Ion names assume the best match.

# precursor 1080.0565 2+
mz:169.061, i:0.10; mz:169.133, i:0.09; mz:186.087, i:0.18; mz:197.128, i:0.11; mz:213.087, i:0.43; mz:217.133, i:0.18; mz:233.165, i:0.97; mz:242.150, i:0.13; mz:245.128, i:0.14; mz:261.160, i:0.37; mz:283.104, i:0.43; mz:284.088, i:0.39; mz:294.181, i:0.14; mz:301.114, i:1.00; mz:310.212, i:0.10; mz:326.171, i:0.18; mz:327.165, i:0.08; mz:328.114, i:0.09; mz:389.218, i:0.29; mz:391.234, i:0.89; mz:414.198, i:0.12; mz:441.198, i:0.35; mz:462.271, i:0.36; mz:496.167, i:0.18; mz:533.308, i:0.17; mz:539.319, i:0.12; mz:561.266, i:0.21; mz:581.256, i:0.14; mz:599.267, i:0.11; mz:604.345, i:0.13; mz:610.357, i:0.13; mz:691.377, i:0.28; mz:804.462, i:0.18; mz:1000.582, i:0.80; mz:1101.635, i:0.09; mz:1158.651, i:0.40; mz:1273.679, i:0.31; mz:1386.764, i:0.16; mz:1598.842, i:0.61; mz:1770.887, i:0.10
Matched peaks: y2 = 294.181 | y3 = 391.234 | y4 = 462.271 | y5 = 533.308 | y6 = 604.345 | y7 = 691.377 | y8 = 804.462 | y10 = 1000.582 | y11 = 1101.635 | y12 = 1158.651 | y13 = 1273.679 | y14 = 1386.764 | y16 = 1598.842 | y18 = 1770.887 | b2 = 261.160 | b3 = 389.218 | b5 = 561.266 | a2 = 233.165 | internal PV-28 = 169.133 | internal QG = 186.087 | internal PV = 197.128 | internal DP = 213.087 | internal PF-28 = 217.133 | internal IQ = 242.150 | internal PF = 245.128 | internal QGD = 301.114 | internal PVL = 310.212 | internal PDL = 326.171 | internal DPD = 328.114 | internal IQGD = 414.198 | internal DPDL = 441.198 | internal PVLSAA = 539.319 | internal PDLDGT = 599.267
Putative peptide: FIQGDPDLDGTPVLSAAAPFK
How sure: very strong
Formula: C99H151N23O31; Calculated mass: 2158.0946 Da; Precursor mass error: +1.8 ppm; Intensity explained: 87%; Backbone bonds with an ion: 15 of 20; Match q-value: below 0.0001; Protein: 2',3'-cyclic-nucleotide 2'-phosphodiesterase/3'-nucleotidase (cpdB, B6ELP1); Species: Aliivibrio salmonicida; Stretches of unproven order: F1-I2, G4-D5, P6-D7, P12-V13, F20-K21

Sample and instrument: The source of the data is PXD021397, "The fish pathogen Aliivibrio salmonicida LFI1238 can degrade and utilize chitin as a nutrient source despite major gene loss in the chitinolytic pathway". Origin (species): Aliivibrio salmonicida LFI1238. Recorded for this sample: strain: LFI1238; medium: minimal medium with 1% beta-chitin as sole carbon source; time: mid-exponential phase. The digesting enzyme was trypsin. Instrument: Q Exactive; fragmentation: HCD.